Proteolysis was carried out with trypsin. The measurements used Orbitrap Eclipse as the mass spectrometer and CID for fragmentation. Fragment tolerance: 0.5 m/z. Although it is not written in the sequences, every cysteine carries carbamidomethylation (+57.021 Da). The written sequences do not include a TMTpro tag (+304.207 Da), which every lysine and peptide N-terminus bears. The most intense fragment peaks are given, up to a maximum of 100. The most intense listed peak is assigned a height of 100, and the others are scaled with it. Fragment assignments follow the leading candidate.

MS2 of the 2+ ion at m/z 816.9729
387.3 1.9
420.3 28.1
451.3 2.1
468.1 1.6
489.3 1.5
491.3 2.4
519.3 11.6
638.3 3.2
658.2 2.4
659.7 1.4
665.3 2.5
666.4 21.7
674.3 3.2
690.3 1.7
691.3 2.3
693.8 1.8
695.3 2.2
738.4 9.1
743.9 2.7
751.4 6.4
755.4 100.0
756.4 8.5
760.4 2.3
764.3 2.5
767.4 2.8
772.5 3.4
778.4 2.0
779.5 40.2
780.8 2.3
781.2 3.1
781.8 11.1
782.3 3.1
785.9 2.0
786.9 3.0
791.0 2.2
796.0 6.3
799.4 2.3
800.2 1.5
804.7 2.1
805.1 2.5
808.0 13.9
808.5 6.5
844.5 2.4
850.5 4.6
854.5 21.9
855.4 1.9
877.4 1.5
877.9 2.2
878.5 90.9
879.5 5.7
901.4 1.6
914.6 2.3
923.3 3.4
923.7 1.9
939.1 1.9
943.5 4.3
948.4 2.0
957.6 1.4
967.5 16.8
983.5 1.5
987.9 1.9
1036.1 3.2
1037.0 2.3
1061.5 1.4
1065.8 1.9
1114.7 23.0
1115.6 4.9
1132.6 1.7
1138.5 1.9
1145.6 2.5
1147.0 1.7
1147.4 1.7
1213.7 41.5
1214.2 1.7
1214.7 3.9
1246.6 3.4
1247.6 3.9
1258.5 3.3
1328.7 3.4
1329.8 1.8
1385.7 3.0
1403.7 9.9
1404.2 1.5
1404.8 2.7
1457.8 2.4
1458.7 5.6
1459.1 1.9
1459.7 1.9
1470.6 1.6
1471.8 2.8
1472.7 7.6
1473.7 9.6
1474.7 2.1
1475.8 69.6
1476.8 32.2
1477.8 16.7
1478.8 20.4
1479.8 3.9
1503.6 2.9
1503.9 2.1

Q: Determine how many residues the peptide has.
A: Length: 12 residues.

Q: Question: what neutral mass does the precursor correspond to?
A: The expression (m/z − 1.00728) × 2 evaluates to 1631.931 Da.

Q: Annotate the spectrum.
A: 755.4 y7 | 854.5 y8 +V | 967.5 y9 +L | 1114.7 y10 +F | 1213.7 y11 +V | 420.3 b1 +D | 519.3 b2 +V | 666.4 b3 +F | 779.5 b4 +L | 878.5 b5 +V | 1458.7 b11 | 738.4 y7-NH3 | 1328.7 b10-NH3 | 491.3 a2 | 751.4 a4 | 850.5 a5 | 808.0 p-H2O^2 | 756.4 y7 M+1 | 855.4 y8 M+1 | 879.5 b5 M+1 | 1115.6 y10 M+1 | 1329.8 b10-NH3 M+1

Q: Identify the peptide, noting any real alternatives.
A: {"DVFLVPGGQQLR": "99%"}

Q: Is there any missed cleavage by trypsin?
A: Missed sites: 0.